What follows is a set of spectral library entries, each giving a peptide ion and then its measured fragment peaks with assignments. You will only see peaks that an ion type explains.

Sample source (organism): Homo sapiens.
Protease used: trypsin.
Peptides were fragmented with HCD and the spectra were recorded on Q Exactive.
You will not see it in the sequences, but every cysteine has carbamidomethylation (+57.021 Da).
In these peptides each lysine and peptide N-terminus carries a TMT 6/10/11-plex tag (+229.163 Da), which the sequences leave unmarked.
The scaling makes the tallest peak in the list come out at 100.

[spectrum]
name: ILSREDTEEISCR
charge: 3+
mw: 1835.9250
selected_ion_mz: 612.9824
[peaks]
133.043 -> 12 = Imm-C(cam),
158.092 -> 18 = y1-NH3,
175.119 -> 75 = y1,
230.170 -> 100 = cleaved tag,
248.070 -> 14 = int(SC),
315.259 -> 23 = a1,
318.123 -> 22 = y2-NH3,
343.254 -> 40 = b1,
350.239 -> 13 = b4(2+),
405.156 -> 16 = y3-NH3,
422.180 -> 33 = y3,
456.337 -> 24 = b2,
472.274 -> 81 = b6(2+),
535.266 -> 33 = y4,
543.371 -> 12 = b3,
587.319 -> 12 = b8(2+),
606.978 -> 13 = precursor-H2O(3+),
651.839 -> 63 = b9(2+),
664.307 -> 29 = y5,
682.443 -> 16 = b4-NH3,
742.893 -> 12 = b11-H2O(2+),
747.846 -> 14 = y12(2+),
751.898 -> 14 = b11(2+),
793.350 -> 14 = y6,
894.397 -> 54 = y7,
926.520 -> 11 = b6-NH3,
1138.470 -> 14 = y9
Reliability: 99%

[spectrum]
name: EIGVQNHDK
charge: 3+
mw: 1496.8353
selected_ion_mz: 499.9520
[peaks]
230.170 -> 100 = cleaved tag,
314.683 -> 8 = y3(2+),
359.212 -> 35 = b1,
376.276 -> 83 = y1,
472.298 -> 16 = b2,
491.303 -> 44 = y2,
529.319 -> 58 = b3,
553.280 -> 5 = b8-NH3(2+),
600.392 -> 17 = a4,
628.386 -> 17 = b4,
742.399 -> 5 = y4,
756.445 -> 16 = b5,
870.492 -> 9 = b6
Reliability: 99%

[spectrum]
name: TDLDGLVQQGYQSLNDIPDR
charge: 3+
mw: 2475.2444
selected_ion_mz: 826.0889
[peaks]
136.076 -> 22 = Imm-Y,
158.092 -> 5 = y1-NH3,
175.119 -> 48 = y1,
228.134 -> 10 = int(VQ),
230.170 -> 19 = cleaved tag,
257.124 -> 5 = int(QQ),
349.151 -> 5 = int(QGY),
370.172 -> 16 = y3-NH3,
387.199 -> 76 = y3,
446.245 -> 22 = b2,
500.283 -> 53 = y4,
559.329 -> 11 = b3,
615.310 -> 7 = y5,
674.356 -> 45 = b4,
729.353 -> 13 = y6,
731.378 -> 85 = b5,
816.467 -> 44 = a6,
842.438 -> 11 = y7,
844.462 -> 100 = b6,
915.536 -> 8 = a7,
929.469 -> 22 = y8,
943.530 -> 45 = b7,
1040.502 -> 7 = y9-NH3,
1057.528 -> 12 = y9,
1071.589 -> 17 = b8,
1220.594 -> 8 = y10,
1256.670 -> 7 = b10,
1277.615 -> 19 = y11,
1388.650 -> 7 = y12-NH3,
1405.678 -> 6 = y12
Reliability: 99%

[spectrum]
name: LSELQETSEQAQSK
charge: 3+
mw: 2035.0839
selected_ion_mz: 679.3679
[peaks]
171.076 -> 18 = int(TS-H2O),
189.087 -> 12 = int(TS),
199.071 -> 10 = int(SE-H2O),
217.082 -> 17 = int(SE),
230.170 -> 73 = cleaved tag,
240.098 -> 16 = int(QE-H2O),
258.108 -> 12 = int(QE),
287.181 -> 9 = y3-H2O(2+),
343.254 -> 19 = b1,
376.275 -> 57 = y1,
430.287 -> 14 = b2,
463.307 -> 100 = y2,
531.334 -> 9 = a3,
559.329 -> 97 = b3,
574.338 -> 25 = y3-NH3,
591.366 -> 60 = y3,
644.420 -> 10 = a4,
662.403 -> 53 = y4,
672.413 -> 74 = b4,
772.480 -> 13 = a5,
773.431 -> 10 = y5-NH3,
790.462 -> 14 = y5,
800.471 -> 76 = b5,
901.518 -> 10 = a6,
929.513 -> 45 = b6,
1012.550 -> 9 = b7-H2O,
1030.561 -> 18 = b7
Reliability: 99%